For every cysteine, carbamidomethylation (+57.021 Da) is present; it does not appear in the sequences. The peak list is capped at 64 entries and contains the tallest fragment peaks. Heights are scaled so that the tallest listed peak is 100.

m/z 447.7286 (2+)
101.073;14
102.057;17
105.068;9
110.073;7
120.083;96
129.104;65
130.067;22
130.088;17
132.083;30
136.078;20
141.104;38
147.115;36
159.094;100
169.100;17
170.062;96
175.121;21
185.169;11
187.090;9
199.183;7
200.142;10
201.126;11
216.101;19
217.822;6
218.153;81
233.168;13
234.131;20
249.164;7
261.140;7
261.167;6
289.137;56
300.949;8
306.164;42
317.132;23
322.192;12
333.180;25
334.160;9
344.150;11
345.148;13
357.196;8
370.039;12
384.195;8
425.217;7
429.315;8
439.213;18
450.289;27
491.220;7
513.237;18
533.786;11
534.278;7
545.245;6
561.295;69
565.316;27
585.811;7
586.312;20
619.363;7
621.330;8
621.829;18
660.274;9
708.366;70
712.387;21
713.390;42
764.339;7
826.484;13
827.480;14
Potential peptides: {"WFLDDAK": 0.99}
PTMs: none | Precursor error: +16.0 ppm | Cleavages seen: 5 of 6 | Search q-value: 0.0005 | Neutral mass: 893.443 Da
Peaks accounted for:
101.073;14 ?
102.057;17 ?
105.068;9 ?
110.073;7 ?
120.083;96 immonium F
129.104;65 y1-H2O
130.067;22 ?
130.088;17 y1-NH3
132.083;30 ?
136.078;20 ?
141.104;38 ?
147.115;36 y1
159.094;100 immonium W
169.100;17 ?
170.062;96 ?
175.121;21 ?
185.169;11 ?
187.090;9 ?
199.183;7 ?
200.142;10 y2-H2O
201.126;11 y2-NH3
216.101;19 ?
217.822;6 ?
218.153;81 y2
233.168;13 ?
234.131;20 ?
249.164;7 ?
261.140;7 ?
261.167;6 ?
289.137;56 ?
300.949;8 ?
306.164;42 a2
317.132;23 ?
322.192;12 ?
333.180;25 y3
334.160;9 b2
344.150;11 internal-LDD
345.148;13 ?
357.196;8 ?
370.039;12 ?
384.195;8 ?
425.217;7 ?
429.315;8 ?
439.213;18 parent-NH3^2+
450.289;27 ?
491.220;7 internal-FLDD
513.237;18 ?
533.786;11 ?
534.278;7 ?
545.245;6 ?
561.295;69 y5
565.316;27 ?
585.811;7 ?
586.312;20 ?
619.363;7 ?
621.330;8 ?
621.829;18 ?
660.274;9 ?
708.366;70 y6
712.387;21 ?
713.390;42 ?
764.339;7 ?
826.484;13 ?
827.480;14 ?

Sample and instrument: Sample details: material: bacterial cells; medium: meat simulation medium; time: exponential growth phase. Digestion of the proteins employed trypsin. The mass spectrometer used was Q Exactive HF-X, with HCD as the fragmentation method.